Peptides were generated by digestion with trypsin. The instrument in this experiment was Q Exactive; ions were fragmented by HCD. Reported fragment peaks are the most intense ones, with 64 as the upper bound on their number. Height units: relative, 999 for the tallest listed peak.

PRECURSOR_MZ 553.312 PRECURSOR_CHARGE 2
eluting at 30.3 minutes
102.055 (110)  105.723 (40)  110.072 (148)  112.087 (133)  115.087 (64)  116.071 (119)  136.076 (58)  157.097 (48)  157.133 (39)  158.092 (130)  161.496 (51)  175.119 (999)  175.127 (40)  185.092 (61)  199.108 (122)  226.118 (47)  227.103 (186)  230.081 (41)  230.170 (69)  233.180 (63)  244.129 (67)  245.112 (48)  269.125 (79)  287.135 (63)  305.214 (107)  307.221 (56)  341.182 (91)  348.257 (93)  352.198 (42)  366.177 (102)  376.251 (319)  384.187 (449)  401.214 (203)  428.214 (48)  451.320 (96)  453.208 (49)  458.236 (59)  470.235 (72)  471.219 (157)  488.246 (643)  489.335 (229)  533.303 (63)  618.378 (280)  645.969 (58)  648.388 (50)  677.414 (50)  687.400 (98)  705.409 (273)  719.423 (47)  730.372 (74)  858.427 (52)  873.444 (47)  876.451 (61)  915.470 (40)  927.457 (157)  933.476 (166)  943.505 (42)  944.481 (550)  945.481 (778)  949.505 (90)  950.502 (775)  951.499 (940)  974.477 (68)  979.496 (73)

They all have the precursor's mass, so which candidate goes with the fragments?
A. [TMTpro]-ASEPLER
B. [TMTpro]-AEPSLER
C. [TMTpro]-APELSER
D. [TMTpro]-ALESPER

D
Ion types: b and y; matched: 3 for A, 3 for B, 3 for C and 8 for D.

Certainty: 0.95
Identified fragments: 175.119: y(1) | 488.246: y(4) | 384.187: y(3)-NH3 | 376.251: b(1) | 618.378: b(3) | 705.409: b(4) | 489.335: b(2) | 401.214: y(3) | 471.219: y(4)-NH3 | 112.087: imm R-NH3 | 158.092: y(1)-NH3 | 102.055: imm E | 305.214: cleaved tag | 687.400: b(4)-H2O | 348.257: a(1) | 730.372: y(6) | 470.235: y(4)-H2O | 287.135: y(2)-NH3 | 677.414: a(4)